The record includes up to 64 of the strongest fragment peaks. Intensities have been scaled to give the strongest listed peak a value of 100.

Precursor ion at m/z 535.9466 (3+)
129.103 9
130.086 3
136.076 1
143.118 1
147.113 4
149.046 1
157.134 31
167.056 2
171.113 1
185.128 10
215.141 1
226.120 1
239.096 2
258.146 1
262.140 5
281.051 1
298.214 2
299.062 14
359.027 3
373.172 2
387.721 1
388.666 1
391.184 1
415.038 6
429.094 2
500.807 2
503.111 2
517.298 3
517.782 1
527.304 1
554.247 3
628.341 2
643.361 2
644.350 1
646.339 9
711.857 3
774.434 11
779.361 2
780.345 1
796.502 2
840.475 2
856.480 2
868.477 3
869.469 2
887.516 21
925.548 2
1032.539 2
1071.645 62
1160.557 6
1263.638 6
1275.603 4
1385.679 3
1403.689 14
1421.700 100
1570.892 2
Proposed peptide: AIGTTGRGIGPAYEDK
Confidence: fairly confident, 90%
Calculated mass: 1604.8158 Da
Mass error: +1.3 ppm
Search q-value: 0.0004
Precursor neutral mass: 1604.818 Da
Fragment assignments:
y1-H2O	129.103
y1-NH3	130.086
imm(Y)	136.076
internal IG-CO	143.118
y1	147.113
a2	157.134
internal IG	171.113
b2	185.128
internal GPA	226.120
y2	262.140
y3-H2O	373.172
y3	391.184
y4	554.247
y7	779.361
y12	1263.638
y14-H2O	1403.689
y14	1421.700
Looks chimeric with: ALLKEAGLEK, 2+, precursor 536.32. Ions: b3 298.214, y5 517.298, y6 646.339, y7 774.434, y8 887.516

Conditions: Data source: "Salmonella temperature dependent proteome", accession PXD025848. The specimen is from Salmonella enterica subsp. enterica serovar Typhimurium str. 14028S. The sample: strain: 14028s (NCTC 12023); genotype: wild type; material: whole cell lysate; treatment: growth temperature 20 °C; medium: LB medium. The protease used was trypsin. Data acquired on Q Exactive.